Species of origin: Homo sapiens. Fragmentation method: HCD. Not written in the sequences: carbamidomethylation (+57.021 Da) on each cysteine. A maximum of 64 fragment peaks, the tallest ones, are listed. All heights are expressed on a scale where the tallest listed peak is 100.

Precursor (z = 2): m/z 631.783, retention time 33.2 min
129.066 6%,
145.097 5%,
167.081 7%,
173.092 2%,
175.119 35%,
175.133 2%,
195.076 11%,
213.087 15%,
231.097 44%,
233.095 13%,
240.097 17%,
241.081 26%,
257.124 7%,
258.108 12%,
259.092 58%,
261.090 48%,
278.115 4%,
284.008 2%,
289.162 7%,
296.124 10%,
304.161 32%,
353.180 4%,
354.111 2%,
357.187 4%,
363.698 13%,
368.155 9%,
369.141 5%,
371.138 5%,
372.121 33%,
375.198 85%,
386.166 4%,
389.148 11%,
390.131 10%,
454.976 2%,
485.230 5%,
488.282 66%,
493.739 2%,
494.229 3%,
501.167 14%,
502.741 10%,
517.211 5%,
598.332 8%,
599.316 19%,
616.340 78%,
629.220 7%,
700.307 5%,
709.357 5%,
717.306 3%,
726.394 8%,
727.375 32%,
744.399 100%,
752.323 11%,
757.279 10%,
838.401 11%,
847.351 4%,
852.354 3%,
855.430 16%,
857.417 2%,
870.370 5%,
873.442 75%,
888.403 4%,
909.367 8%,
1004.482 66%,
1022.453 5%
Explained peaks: 175.119 is y1; 231.097 is a2; 233.095 is int(EM-CO); 240.097 is int(EQ-H2O); 241.081 is b2-H2O; 257.124 is int(QQ); 258.108 is int(EQ); 259.092 is b2; 261.090 is int(EM); 304.161 is y2; 357.187 is y3-H2O; 363.698 is y6-H2O++; 368.155 is int(EQQ-H2O); 371.138 is int(MEQ-H2O); 372.121 is b3-H2O; 375.198 is y3; 386.166 is int(EQQ); 389.148 is int(MEQ); 390.131 is b3; 488.282 is y4; 493.739 is y8-H2O++; 494.229 is y8-NH3++; 501.167 is b4-H2O; 502.741 is y8++; 517.211 is int(MEQQ); 598.332 is y5-H2O; 599.316 is y5-NH3; 616.340 is y5; 629.220 is b5-H2O; 726.394 is y6-H2O; 727.375 is y6-NH3; 744.399 is y6; 757.279 is b6-H2O; 855.430 is y7-H2O; 870.370 is b7-H2O; 873.442 is y7; 1004.482 is y8
Possible peptides:
- Q[+0.9840]EMEQQLAER, probability 0.70
- QEMEQQLAER at M+1, probability 0.15
The extra dalton could be deamidation or an isotope peak.
Protein's organism: Homo sapiens